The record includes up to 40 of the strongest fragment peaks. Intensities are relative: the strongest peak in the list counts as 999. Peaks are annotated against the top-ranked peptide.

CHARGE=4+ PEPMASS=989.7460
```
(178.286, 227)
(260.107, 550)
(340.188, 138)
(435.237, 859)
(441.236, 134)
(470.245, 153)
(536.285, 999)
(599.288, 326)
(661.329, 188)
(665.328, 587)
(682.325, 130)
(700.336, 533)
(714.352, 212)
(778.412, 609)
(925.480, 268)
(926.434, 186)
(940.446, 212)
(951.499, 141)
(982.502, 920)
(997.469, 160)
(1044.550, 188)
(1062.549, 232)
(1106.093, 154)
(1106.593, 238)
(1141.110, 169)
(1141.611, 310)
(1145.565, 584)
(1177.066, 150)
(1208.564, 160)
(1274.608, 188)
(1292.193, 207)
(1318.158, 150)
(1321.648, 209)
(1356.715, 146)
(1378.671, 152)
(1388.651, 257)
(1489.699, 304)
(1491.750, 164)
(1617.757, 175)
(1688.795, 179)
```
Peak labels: {"y3+": 435.237, "y4+": 536.285, "y5+": 665.328, "y6+": 778.412, "y7+": 925.480, "y8+": 982.502, "y9+": 1145.565, "y10+": 1274.608, "y11+": 1388.651, "y12+": 1489.699, "y13+": 1617.757, "y14+": 1688.795, "y15++": 926.434, "y23++": 1318.158, "b2+": 260.107, "b4+": 470.245, "b5+": 599.288, "b6+": 700.336, "b8+": 940.446, "b9+": 997.469, "b11+": 1208.564, "b12+": 1321.648, "b13+": 1378.671, "b14+": 1491.750, "b6-H2O+": 682.325, "int PIE": 340.188, "int PIET": 441.236}
Assignment: VC[+57.0215]PIETPE[+14.0157]GPNIGLINSLSVYAQTNEYGFLETPYR
Reliability: 85%
Formula: C178H271N43O57S | Calculated mass: 3954.9350 Da | Intensity explained: 78% | Bond coverage: 23 of 34 | Protein match: DNA-directed RNA polymerase subunit beta (rpoB, P0A8V4) | Neutral mass: 3954.955 Da | Stretches of unproven order: V1-C2, P3-I4, P7-E8, P10-N11, I15-V20, P33-R35

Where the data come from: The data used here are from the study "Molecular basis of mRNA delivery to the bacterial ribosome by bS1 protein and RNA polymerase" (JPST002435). The sample was prepared from Escherichia coli. Sample details: fraction: peptide SEC fraction 5. Proteolysis was carried out with trypsin. Recorded with HCD fragmentation (instrument: Orbitrap Fusion Lumos).